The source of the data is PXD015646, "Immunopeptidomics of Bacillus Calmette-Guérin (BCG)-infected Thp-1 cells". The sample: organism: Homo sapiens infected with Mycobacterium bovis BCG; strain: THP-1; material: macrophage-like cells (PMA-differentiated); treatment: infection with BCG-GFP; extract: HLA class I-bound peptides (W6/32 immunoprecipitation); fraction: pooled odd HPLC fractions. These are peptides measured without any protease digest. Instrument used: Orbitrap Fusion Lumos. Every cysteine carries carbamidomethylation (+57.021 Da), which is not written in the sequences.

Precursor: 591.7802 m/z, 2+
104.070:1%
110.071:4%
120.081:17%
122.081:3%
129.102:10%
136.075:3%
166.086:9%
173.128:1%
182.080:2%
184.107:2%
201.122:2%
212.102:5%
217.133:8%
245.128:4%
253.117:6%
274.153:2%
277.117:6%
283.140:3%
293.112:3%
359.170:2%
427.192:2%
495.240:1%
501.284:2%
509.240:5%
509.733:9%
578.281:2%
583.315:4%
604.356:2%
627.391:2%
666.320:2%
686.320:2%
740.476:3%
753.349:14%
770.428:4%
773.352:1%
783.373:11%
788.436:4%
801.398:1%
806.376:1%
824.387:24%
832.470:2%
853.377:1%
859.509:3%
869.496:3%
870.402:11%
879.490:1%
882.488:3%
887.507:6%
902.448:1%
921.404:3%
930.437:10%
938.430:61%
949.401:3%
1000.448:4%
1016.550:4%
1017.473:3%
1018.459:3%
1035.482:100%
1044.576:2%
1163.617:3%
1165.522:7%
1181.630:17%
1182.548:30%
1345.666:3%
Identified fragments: 166.09 is y1 | 253.12 is y2 | 666.32 is y5 | 753.35 is y6 | 824.39 is y7 | 938.43 is y8 | 1035.48 is y9 | 245.13 is b2 | 359.17 is b3 | 801.40 is b7 | 930.44 is b8 | 1017.47 is b9 | 509.24 is b9++ | 806.38 is y7-H2O | 921.40 is y8-NH3 | 1018.46 is y9-NH3 | 509.73 is y9-NH3++ | 1000.45 is b9-NH3 | 217.13 is a2 | 902.45 is a8 | 1182.55 is precursor | 184.11 is internal PN-CO | 212.10 is internal PN | 283.14 is internal PNA | 120.08 is imm. F
Interpretation: FPNASRQESF
How sure: 99%
Formula: C52H75N15O17
Precursor mass error: -0.6 ppm
Matched intensity: 69%
Backbone bonds with an ion: 8 of 9
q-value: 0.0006
Protein match: Cholesterol transporter ABCA5 (ABCA5, Q8WWZ7)
Stretches of unproven order: R6-Q7